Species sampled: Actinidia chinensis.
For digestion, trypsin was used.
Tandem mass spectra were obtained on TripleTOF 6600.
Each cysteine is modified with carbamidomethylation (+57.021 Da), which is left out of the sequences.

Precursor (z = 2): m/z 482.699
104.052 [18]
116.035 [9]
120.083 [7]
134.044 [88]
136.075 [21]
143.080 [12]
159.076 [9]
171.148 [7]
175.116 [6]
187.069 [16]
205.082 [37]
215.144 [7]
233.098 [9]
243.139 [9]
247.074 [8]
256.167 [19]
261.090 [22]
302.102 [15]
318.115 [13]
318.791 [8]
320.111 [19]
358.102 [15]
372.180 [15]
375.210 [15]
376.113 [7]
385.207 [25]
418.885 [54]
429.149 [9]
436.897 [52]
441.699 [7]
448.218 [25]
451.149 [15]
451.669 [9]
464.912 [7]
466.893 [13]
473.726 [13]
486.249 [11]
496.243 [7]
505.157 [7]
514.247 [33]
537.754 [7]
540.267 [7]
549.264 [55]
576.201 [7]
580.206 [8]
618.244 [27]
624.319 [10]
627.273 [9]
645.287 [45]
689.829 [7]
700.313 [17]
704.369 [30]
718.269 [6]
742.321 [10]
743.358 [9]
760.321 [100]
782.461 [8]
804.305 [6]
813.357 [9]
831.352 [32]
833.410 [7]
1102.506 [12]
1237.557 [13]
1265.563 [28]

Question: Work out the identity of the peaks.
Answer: b7 760.321, y1 134.044, b6 645.287, y2 205.082, b5 514.247, b8 831.352, b4 385.207, int. EM 261.090, b3 256.167, y3 320.111, imm. M 104.052, y2-H2O 187.069, y3-H2O 302.102, y4 451.149, b2 143.080, b7-H2O 742.321, b6-H2O 627.273, y1-H2O 116.035, b8-H2O 813.357, int. MD 247.074, int. EMD 376.113, b5-H2O 496.243, int. EEMD 505.157, y7-H2O 804.305

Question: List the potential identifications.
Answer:
1) AALEEMDAD (high)

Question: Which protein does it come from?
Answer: Proteasome subunit alpha type (CEY00_Acc32362, A0A2R6P7Z3), residues 241 to 249.